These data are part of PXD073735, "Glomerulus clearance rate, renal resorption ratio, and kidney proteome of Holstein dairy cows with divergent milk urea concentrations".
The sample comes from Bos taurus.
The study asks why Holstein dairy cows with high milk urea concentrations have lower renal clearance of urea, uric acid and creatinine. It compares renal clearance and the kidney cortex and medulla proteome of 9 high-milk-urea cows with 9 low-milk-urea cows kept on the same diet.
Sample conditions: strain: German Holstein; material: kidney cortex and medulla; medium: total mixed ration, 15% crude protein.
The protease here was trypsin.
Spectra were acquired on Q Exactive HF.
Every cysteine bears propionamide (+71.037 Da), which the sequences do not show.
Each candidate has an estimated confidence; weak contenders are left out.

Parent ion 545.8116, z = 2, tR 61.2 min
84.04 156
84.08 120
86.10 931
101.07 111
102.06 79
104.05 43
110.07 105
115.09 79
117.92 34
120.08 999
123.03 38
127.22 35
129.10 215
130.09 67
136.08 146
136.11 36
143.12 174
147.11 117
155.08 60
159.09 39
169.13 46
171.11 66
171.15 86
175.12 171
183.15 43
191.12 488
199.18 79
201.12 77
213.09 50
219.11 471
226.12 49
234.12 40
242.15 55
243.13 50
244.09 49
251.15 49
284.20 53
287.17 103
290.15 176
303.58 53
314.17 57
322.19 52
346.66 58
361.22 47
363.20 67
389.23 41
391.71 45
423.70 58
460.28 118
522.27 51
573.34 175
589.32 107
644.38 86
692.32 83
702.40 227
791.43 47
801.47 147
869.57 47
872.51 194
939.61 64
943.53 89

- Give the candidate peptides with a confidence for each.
  FAAVLEALEK
Match confidence: almost certain
Next best: none close

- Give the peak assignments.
  imm E-H2O	84.04
imm K-NH3	84.08
imm L/I	86.10
imm E	102.06
imm F	120.08
y1-H2O	129.10
y1-NH3	130.09
internal AV-CO	143.12
y1	147.11
internal AV	171.11
a2	191.12
b2	219.11
internal AAV	242.15
internal LE	243.13
internal AVL	284.20
b3	290.15
internal LEA	314.17
y4	460.28
y5	589.32
y6	702.40
y7	801.47
y8	872.51

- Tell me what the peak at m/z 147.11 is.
  m/z 147.11: y1, the last residue (K), charge 1+.